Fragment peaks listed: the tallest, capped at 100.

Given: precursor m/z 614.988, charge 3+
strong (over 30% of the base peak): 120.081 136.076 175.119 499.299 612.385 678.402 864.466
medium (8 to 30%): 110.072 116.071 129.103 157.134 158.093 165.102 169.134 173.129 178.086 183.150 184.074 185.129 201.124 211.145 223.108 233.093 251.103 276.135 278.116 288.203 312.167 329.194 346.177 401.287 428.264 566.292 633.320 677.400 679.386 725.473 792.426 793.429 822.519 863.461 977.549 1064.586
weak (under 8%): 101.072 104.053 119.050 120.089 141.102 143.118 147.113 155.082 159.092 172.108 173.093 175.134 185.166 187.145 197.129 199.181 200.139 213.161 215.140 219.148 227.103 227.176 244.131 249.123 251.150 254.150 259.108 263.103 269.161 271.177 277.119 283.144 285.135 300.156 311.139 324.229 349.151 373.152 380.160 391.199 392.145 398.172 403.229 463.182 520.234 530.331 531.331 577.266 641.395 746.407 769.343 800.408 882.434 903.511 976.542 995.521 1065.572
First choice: FQSYFYNAPLLAVPGR (99%)
Elemental formula: C89H127N21O22; Theoretical neutral mass: 1841.9465 Da; Explained intensity: 37%; Bond coverage: 8 of 15; Source protein: RNA helicase (NCU01612, Q1K557); Location: 266-281; Precursor neutral mass: 1841.942 Da; Order taken from the database: F1-Q2, S3-A8, P14-G15
What each peak is: 175.119 = y1; 329.194 = y3; 165.102 = y3 2+; 428.264 = y4; 499.299 = y5; 612.385 = y6; 725.473 = y7; 822.519 = y8; 276.135 = b2; 158.093 = y1-NH3; 312.167 = y3-NH3; 259.108 = b2-NH3; 254.150 = internal VPG; 324.229 = internal PLL; 349.151 = internal YNA; 380.160 = internal SYF-H2O; 398.172 = internal SYF; 101.072 = imm(Q); 120.081 = imm(F); 136.076 = imm(Y)

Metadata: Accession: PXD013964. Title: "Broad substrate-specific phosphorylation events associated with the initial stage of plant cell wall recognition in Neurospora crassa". organism=Neurospora crassa. Cleaved with trypsin. The experiment used Q Exactive as its mass spectrometer.